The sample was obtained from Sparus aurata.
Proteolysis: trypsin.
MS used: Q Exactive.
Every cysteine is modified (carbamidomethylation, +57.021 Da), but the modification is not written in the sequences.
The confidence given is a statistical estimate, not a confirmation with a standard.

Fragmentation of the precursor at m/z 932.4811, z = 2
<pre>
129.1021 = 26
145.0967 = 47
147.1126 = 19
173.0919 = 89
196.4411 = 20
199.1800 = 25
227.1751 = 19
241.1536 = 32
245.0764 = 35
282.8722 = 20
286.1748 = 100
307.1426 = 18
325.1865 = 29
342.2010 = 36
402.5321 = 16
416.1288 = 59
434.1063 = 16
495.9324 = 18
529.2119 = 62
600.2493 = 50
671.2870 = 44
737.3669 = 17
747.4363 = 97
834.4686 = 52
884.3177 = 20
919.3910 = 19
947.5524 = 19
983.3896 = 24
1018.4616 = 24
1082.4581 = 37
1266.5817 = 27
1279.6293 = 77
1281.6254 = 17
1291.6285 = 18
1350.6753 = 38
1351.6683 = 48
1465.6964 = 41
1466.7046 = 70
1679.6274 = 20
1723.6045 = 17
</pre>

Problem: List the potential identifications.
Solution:
* TALLDAGCDLSPLNYIK, 99%

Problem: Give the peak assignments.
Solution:
mz,ion
129.1021,y1-H2O
145.0967,a2
147.1126,y1
173.0919,b2
286.1748,b3
325.1865,int. PLN
342.2010,int. LLD
747.4363,y6
834.4686,y7
947.5524,y8
1279.6293,y11
1350.6753,y12
1351.6683,y12 isotope
1465.6964,y13
1466.7046,y13 isotope

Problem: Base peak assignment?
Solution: m/z: 286.1748 | Ion: b3 | Description: the first 3 residues (TAL), charge 1+

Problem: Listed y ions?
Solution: y1, y6, y7, y8, y11, y12 and y13.

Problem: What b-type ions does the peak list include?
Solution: b2 and b3.

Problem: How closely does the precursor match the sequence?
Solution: Theoretical m/z = 932.4797, thus error = +1.5 ppm.